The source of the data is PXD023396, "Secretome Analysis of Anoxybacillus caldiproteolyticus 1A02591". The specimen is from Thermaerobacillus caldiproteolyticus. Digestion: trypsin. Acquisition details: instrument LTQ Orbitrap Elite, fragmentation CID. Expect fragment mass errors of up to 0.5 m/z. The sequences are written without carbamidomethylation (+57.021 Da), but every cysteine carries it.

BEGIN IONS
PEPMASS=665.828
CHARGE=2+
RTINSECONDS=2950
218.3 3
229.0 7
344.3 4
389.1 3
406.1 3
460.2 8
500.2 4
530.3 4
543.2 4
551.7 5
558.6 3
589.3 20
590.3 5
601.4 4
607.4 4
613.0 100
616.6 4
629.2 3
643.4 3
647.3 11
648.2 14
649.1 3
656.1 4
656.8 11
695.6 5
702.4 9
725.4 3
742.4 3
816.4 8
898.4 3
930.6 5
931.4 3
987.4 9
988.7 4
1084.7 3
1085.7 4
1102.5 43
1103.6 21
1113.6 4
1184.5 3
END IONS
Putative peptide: VEDGNNIEEIAK 0.99
Modifications: none
Monoisotopic mass: 1329.6412 Da
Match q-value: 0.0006
Order taken from the database: V1-E2, E9-I10
Peaks accounted for: 218.3 (y2), 229.0 (b2), 344.3 (b3), 460.2 (y4), 551.7 (y10²⁺), 589.3 (y5), 590.3 (y5+i), 629.2 (b6), 656.8 (p-H2O²⁺), 702.4 (y6), 725.4 (b7-NH3), 742.4 (b7), 816.4 (y7), 930.6 (y8), 931.4 (y8+i), 987.4 (y9), 1102.5 (y10), 1103.6 (y10+i), 1113.6 (b10), 1184.5 (b11)